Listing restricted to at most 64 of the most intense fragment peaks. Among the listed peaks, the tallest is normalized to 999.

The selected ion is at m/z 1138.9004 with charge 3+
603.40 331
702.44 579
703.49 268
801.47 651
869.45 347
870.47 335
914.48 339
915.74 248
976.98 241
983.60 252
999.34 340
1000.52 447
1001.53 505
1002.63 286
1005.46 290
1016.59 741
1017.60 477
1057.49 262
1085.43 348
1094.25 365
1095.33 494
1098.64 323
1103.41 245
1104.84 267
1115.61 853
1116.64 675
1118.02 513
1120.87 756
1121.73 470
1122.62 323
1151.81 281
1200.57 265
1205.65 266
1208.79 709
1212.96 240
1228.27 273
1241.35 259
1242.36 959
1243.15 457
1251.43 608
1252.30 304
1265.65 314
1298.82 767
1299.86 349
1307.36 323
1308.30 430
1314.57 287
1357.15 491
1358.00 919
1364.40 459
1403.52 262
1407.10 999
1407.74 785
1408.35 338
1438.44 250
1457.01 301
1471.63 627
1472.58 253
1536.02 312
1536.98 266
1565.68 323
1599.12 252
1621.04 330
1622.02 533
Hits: {"LPEGIEMVMPGDNVTM[Oxidation]EVDLINSIVVEEGLR": "30%", "LPEGIEMVM[Oxidation]PGDNVTMEVDLINSIVVEEGLR": "30%", "LPEGIEM[Oxidation]VMPGDNVTMEVDLINSIVVEEGLR": "25%"}
Protein: Elongation factor Tu (tuf1, Q18CE4) | Taxon: Clostridioides difficile
Fragment assignments (first sequence):
ion	m/z
y5	603.40
y6	702.44
y7	801.47
y8	914.48
y9	1001.53
y10	1115.61
y18^2+	1016.59
b8	869.45
b9	1000.52
b20^2+	1094.25
b23^2+	1251.43
b25^2+	1357.15
b26^2+	1407.10
b27^2+	1471.63
b28^2+	1536.02
b30^2+	1621.04
y9-H2O	983.60
b24-H2O^2+	1298.82
y6 iso1	703.49
y9 iso1	1002.63
y10 iso1	1116.64

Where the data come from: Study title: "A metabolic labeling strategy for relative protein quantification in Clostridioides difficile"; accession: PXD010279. Organism(s): Clostridioides difficile 630. Enzyme: trypsin. Fragmentation was carried out by CID, with LTQ Orbitrap Velos as the instrument. The fragment scans are low resolution (about ±0.5 m/z).